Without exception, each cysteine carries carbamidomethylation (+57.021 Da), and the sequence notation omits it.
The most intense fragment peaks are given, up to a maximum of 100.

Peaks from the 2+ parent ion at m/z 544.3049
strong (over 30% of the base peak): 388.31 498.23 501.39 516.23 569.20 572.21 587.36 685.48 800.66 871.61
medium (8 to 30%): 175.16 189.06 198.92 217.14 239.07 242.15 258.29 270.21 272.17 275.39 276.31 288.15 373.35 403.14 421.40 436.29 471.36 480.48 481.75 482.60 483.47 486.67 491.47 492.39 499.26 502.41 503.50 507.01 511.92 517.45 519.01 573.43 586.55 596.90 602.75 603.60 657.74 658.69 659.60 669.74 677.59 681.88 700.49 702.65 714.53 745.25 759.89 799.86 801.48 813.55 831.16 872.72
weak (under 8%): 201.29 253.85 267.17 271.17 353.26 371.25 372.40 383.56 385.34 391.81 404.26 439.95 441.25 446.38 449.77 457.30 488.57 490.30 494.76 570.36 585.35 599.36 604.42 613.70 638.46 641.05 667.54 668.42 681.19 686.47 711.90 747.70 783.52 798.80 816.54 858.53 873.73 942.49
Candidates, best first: {"DTADLALLQK": "almost certain"}
Monoisotopic mass: 1086.5921 Da
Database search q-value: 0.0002
Order not shown by the fragments: D1-T2, Q9-K10
Ion assignments: 388.31: y_3; 501.39: y_4; 685.48: y_6; 800.66: y_7; 871.61: y_8; 436.29: y_8++; 217.14: b_2; 288.15: b_3; 403.14: b_4; 516.23: b_5; 587.36: b_6; 700.49: b_7; 813.55: b_8; 371.25: y_3-NH3; 667.54: y_6-H2O; 668.42: y_6-NH3; 783.52: y_7-NH3; 270.21: b_3-H2O; 498.23: b_5-H2O; 189.06: a_2; 499.26: b_5-H2O iso1; 502.41: y_4 iso1; 686.47: y_6 iso1; 801.48: y_7 iso1; 872.72: y_8 iso1

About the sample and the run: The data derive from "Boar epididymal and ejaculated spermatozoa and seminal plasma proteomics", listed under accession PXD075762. This one is from Sus scrofa domesticus. The study characterises the proteomes of boar epididymal spermatozoa, ejaculated spermatozoa and seminal plasma to identify seminal plasma proteins bound to ejaculated sperm. Pooled samples from several boars were separated by SDS-PAGE into 20 gel bands each, and each band was analysed by nanoLC-MS/MS, in technical triplicate for the sperm samples. Recorded for this sample: strain: Pietrain; material: ejaculated spermatozoa; health: mature fertile; fraction: gel band 3; extract: SDS extraction, SDS-PAGE in-gel tryptic digest. Proteolysis: trypsin. Data were collected with CID fragmentation on LTQ Orbitrap Velos. The fragment scans are low resolution (about ±0.5 m/z).